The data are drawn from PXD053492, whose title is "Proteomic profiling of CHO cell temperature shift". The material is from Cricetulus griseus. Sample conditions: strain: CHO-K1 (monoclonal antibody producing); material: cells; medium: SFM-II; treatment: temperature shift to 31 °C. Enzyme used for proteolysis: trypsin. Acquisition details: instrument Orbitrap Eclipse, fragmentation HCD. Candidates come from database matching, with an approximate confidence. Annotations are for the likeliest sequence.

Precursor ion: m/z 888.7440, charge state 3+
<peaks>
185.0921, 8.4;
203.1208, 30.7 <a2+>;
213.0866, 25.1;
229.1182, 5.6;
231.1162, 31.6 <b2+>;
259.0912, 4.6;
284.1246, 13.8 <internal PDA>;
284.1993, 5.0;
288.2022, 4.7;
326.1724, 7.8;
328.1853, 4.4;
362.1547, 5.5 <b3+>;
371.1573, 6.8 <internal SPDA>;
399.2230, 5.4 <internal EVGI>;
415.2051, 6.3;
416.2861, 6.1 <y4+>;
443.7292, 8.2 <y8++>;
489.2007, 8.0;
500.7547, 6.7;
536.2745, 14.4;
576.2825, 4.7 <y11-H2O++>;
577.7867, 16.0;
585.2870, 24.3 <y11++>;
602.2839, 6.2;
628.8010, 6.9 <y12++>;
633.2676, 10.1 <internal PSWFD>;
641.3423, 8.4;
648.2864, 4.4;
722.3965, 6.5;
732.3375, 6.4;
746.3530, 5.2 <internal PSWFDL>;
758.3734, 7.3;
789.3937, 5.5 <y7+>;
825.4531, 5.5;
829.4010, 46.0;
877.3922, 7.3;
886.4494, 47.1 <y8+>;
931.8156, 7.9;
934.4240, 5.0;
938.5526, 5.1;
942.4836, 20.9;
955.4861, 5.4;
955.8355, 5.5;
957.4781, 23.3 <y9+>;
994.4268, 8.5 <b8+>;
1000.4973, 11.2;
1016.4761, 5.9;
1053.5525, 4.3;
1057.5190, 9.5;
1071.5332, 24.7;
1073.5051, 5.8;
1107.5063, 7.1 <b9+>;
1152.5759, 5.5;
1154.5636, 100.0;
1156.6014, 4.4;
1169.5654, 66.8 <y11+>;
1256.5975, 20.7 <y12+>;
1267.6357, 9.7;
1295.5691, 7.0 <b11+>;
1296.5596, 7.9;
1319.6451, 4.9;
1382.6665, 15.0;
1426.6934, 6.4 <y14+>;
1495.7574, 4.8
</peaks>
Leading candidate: MVMPSWFDLMGLSPDAPEDEVGIK
Confidence: secure, 99%
Error: -8.2 ppm
Cleavages seen: 12 of 23